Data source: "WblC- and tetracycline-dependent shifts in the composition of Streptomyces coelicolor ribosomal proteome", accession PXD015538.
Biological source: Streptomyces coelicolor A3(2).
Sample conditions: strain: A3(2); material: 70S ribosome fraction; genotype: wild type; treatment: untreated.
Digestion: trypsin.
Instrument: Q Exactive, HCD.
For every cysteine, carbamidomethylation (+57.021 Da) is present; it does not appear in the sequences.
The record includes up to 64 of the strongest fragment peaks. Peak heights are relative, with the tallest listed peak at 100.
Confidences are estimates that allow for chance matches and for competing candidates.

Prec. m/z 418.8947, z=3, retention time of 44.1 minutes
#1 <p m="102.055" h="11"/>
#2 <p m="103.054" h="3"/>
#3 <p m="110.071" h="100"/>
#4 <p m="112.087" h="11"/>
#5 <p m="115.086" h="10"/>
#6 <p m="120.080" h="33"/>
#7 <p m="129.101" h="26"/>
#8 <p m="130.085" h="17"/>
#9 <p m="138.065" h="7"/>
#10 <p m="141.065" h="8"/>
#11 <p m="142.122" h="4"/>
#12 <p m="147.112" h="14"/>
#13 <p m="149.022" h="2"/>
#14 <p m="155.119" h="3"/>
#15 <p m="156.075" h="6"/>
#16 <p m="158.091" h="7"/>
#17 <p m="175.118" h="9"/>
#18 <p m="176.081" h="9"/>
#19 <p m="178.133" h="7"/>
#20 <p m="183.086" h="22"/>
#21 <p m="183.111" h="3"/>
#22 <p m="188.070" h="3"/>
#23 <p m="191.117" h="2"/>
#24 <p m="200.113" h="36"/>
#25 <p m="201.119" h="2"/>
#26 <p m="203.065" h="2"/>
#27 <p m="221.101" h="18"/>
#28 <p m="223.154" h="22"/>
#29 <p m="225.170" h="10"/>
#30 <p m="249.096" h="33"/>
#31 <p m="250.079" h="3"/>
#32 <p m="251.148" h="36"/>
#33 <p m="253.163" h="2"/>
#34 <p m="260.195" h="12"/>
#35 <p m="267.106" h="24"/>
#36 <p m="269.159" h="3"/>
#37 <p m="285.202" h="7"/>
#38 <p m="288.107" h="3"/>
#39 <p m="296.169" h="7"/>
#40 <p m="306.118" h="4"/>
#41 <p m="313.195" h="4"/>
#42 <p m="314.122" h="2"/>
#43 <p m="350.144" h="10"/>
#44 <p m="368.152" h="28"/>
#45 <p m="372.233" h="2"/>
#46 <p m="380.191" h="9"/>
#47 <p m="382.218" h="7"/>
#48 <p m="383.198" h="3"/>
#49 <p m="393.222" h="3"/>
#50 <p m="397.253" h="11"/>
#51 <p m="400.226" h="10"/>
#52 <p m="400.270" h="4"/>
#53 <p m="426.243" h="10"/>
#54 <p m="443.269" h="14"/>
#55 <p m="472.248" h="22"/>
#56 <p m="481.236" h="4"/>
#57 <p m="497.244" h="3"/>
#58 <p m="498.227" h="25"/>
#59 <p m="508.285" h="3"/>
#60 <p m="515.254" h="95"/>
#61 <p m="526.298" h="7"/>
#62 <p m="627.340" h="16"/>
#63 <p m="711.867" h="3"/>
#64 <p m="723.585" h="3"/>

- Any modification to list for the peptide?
  The answer is yes: carbamylation on the N-terminus.

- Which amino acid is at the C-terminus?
  Lysine (K)

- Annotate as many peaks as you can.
  102.06 = imm(E), 110.07 = imm(H), 112.09 = imm(R-NH3), 129.10 = y1-H2O, 130.09 = y1-NH3, 147.11 = y1, 200.11 = b1, 203.07 = int. SD, 223.15 = int. HL-CO, 249.10 = int. EH-H2O, 251.15 = int. HL, 260.20 = y2, 267.11 = int. EH, 285.20 = a2, 296.17 = b2-NH3, 313.20 = b2, 350.14 = int. TEH-H2O, 368.15 = int. TEH, 372.23 = a3, 380.19 = int. EHL, 382.22 = b3-H2O, 383.20 = b3-NH3, 397.25 = y3, 400.23 = b3, 481.24 = int. LTEH, 497.24 = b4-H2O, 498.23 = b4-NH3, 508.29 = y4-H2O, 515.25 = b4, 526.30 = y4, 627.34 = y5

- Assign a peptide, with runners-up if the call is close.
    (carb)-RISDLTEHLK, fairly confident, 90%

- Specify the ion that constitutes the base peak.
  m/z: 110.071 | Ion: imm(H) | Description: the immonium ion of histidine